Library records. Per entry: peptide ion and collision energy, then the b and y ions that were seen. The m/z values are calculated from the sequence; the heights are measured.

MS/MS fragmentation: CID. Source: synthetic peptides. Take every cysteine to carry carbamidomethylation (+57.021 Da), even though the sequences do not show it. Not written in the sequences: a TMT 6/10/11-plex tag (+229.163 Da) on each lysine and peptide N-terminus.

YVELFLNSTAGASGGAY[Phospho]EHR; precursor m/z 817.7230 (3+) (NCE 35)
312.178=9% y2
342.629=4% y4²⁺
378.147=4% y5²⁺
393.234=3% b1
406.658=5% y6²⁺
435.169=7% y7²⁺
441.220=19% y3
478.685=21% y8²⁺
492.302=7% b2
514.203=10% y9²⁺
542.714=12% y10²⁺
578.233=14% y11²⁺
621.345=25% b3
628.756=8% y12²⁺
672.272=19% y13²⁺
684.250=39% y4
729.294=46% y14²⁺
734.429=55% b4
755.287=34% y5
785.836=100% y15²⁺
812.309=10% y6
859.370=7% y16²⁺
869.330=77% y7
881.497=81% b5
915.912=24% y17²⁺
956.362=85% y8
980.433=5% y18²⁺
994.581=53% b6
1027.399=25% y9
1029.968=12% y19²⁺
1084.421=70% y10
1108.624=36% b7
1139.025=15% b19²⁺
1155.458=36% y11
1195.656=13% b8
1256.506=7% y12
1296.704=5% b9
1343.538=5% y13
1367.741=6% b10
1424.762=5% b11
1495.799=5% b12
1582.831=1% b13

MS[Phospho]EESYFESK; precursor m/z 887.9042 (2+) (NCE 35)
361.211=15% b1
376.276=100% y1
463.308=42% y2
528.209=11% b2
559.782=31% y7²⁺
592.350=22% y3
624.303=2% y8²⁺
657.252=12% b3
707.802=6% y9²⁺
739.419=40% y4
786.294=33% b4
873.326=19% b5
902.482=31% y5
989.514=65% y6
1036.390=3% b6
1118.557=41% y7
1183.458=12% b7
1247.599=50% y8
1312.501=23% b8
1399.533=47% b9
1414.598=8% y9

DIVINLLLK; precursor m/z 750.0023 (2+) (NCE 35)
345.197=59% b1
358.268=1% y4²⁺
376.276=58% y1
415.289=1% y5²⁺
458.281=63% b2
471.831=2% y6²⁺
489.360=68% y2
557.350=100% b3
602.444=65% y3
670.434=67% b4
715.528=60% y4
784.477=81% b5
829.571=85% y5
897.561=60% b6
942.655=84% y6
1010.645=54% b7
1041.723=48% y7
1123.729=30% b8
1154.807=25% y8

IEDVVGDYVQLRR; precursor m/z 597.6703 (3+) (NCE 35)
175.119=5% y1
286.685=2% y4²⁺
331.220=1% y2
336.219=4% y5²⁺
343.254=6% b1
417.751=100% y6²⁺
444.304=4% y3
472.297=6% b2
475.264=4% y7²⁺
503.775=2% y8²⁺
553.309=3% y9²⁺
572.363=8% y4
587.324=41% b3
602.844=9% y10²⁺
660.357=14% y11²⁺
671.431=3% y5
686.392=33% b4
724.878=14% y12²⁺
785.461=11% b5
808.946=65% b12²⁺
834.494=5% y6
842.482=5% b6
957.509=55% b7
1006.543=1% y8
1120.572=4% b8
1219.641=2% b9
1460.783=1% b11

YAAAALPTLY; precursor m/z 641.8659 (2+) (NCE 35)
295.165=4% y2
396.213=6% y3
493.266=89% y4
606.345=11% b4
677.382=16% b5
790.466=100% b6
988.567=7% b8